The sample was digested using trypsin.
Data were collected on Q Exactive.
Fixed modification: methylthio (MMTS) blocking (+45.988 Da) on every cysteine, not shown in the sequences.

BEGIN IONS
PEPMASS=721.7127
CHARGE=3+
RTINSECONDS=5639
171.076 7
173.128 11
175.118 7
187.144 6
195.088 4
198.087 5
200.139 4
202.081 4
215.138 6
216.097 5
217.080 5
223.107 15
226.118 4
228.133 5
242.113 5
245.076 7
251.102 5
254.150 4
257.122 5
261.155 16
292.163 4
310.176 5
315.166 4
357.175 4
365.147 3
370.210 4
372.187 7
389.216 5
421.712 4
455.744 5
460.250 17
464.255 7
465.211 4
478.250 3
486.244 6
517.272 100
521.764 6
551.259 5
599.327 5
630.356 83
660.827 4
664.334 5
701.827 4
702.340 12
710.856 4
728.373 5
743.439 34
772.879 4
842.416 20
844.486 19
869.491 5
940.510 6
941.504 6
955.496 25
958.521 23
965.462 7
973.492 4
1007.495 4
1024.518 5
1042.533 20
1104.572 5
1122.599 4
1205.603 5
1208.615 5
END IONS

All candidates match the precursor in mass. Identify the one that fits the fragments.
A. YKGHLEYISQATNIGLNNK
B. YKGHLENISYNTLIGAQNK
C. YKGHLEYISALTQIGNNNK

B, namely YKGHLENISYNTLIGAQNK.

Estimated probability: 0.99
Explained peaks: 261.16 -> y2 +NK; 389.22 -> y3 +Q; 460.25 -> y4 +A; 517.27 -> y5 +G; 630.36 -> y6 +I; 743.44 -> y7 +L; 844.49 -> y8 +T; 958.52 -> y9 +N; 1208.62 -> y11 +SY; 292.16 -> b2 +YK; 486.24 -> b4 +GH; 599.33 -> b5 +L; 728.37 -> b6 +E; 842.42 -> b7 +N; 421.71 -> b7(2+); 955.50 -> b8 +I; 478.25 -> b8(2+); 1042.53 -> b9 +S; 521.76 -> b9(2+); 1205.60 -> b10 +Y; 710.86 -> b12(2+) +NT; 372.19 -> y3-17; 940.51 -> y9-18; 941.50 -> y9-17; 1104.57 -> y10-17; 1024.52 -> b9-18; 702.34 -> b12-17(2+); 187.14 -> int. TL-28; 195.09 -> int. GH; 198.09 -> int. NT-18; 200.14 -> int. NI-28; 215.14 -> int. TL; 216.10 -> int. NT; 223.11 -> int. SY-28; 228.13 -> int. NI; 251.10 -> int. SY; 257.12 -> int. GAQ; 315.17 -> int. NIS; 357.18 -> int. LEN; 365.15 -> int. SYN; 370.21 -> int. IGAQ